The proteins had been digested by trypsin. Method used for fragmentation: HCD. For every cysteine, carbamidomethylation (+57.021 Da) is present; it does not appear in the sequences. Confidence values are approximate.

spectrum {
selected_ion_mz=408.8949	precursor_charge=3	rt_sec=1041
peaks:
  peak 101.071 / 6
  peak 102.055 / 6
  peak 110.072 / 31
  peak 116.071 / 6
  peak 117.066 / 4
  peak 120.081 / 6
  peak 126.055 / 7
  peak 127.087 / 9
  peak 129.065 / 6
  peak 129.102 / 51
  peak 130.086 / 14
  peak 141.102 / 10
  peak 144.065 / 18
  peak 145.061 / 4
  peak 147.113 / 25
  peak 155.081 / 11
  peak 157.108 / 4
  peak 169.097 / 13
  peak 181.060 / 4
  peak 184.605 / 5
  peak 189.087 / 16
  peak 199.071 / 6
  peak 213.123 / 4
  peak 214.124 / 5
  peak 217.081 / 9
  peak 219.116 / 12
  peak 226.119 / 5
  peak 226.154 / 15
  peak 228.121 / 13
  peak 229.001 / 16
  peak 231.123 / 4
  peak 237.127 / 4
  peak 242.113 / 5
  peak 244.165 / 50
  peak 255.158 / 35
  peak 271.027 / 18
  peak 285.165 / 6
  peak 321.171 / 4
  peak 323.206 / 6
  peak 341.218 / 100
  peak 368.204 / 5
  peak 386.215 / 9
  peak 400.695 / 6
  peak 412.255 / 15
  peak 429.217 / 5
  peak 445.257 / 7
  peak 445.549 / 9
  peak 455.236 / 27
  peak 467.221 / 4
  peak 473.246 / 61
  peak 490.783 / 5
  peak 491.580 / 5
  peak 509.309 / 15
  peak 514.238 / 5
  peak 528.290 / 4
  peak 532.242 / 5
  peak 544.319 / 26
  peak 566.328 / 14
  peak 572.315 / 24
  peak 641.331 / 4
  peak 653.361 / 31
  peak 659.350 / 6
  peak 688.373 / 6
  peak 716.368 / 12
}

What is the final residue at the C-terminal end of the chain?
Lysine, i.e. K.

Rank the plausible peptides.
RQTSVSGPAPPK (high, 99%)

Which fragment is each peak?
101.071	immonium Q
117.066	internal-SG-CO
127.087	internal-GP-CO
129.102	y1-H2O+
130.086	y1-NH3+
141.102	internal-PA-CO
145.061	internal-SG
147.113	y1+
155.081	internal-GP
169.097	internal-PA
184.605	b3-H2O++
189.087	internal-TS
226.119	internal-GPA
226.154	y2-H2O+
228.121	b4-H2O++
237.127	b4++
242.113	internal-SGP
244.165	y2+
255.158	y5++
285.165	b2+
321.171	b6-H2O++
323.206	y3-H2O+
341.218	y3+
368.204	b3-H2O+
386.215	b3+
412.255	y4+
455.236	b4-H2O+
473.246	b4+
509.309	y5+
544.319	a5+
566.328	y6+
572.315	b5+
641.331	b6-H2O+
653.361	y7+
659.350	b6+
688.373	a7+
716.368	b7+